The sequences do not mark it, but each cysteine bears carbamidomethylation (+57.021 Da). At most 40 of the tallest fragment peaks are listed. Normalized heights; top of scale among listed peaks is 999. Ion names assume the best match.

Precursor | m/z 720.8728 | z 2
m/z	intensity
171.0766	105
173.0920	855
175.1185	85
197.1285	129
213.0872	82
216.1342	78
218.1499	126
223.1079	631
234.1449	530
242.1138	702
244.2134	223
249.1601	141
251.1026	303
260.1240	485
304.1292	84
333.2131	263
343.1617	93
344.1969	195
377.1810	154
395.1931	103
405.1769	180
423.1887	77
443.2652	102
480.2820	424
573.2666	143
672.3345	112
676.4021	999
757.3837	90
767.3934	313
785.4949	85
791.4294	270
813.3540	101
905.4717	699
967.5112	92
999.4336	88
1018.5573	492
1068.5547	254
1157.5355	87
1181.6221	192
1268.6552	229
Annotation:
- b2, 173.0920
- PV internal, 197.1285
- DP internal, 213.0872
- y2-H2O, 216.1342
- SY-CO internal, 223.1079
- y2, 234.1449
- b3-H2O, 242.1138
- SY internal, 251.1026
- b3, 260.1240
- y3, 333.2131
- LND internal, 343.1617
- PVF internal, 344.1969
- a4, 395.1931
- b4-H2O, 405.1769
- b4, 423.1887
- PVFV internal, 443.2652
- y4, 480.2820
- y6, 676.4021
- y7, 791.4294
- y8, 905.4717
- y9, 1018.5573
- y10, 1181.6221
- y11, 1268.6552
First choice: TASYLNDPVFVSK
Certainty: confident
Other possibilities: none
Modifications: none
Elemental formula: C66H101N15O21
Mass error: +1.0 ppm
Share of listed intensity explained: 78%
Protein: TPR repeat protein (EHI_023300, C4LUP1)
Residues: 144-156
Species: Entamoeba histolytica
Order not fixed by the main ion series: T1-A2, P8-V9, S12-K13

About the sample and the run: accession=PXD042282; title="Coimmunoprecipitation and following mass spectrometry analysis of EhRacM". The sample comes from Entamoeba histolytica HM-1:IMSS. Recorded for this sample: strain: HM-1:IMSS; material: trophozoites; genotype: HA-EhRacM overexpression; treatment: DSP crosslinking; medium: BIS medium; extract: anti-HA co-immunoprecipitation eluate. Protein digestion was performed with trypsin. Measurements were performed with Orbitrap Fusion Lumos as the instrument.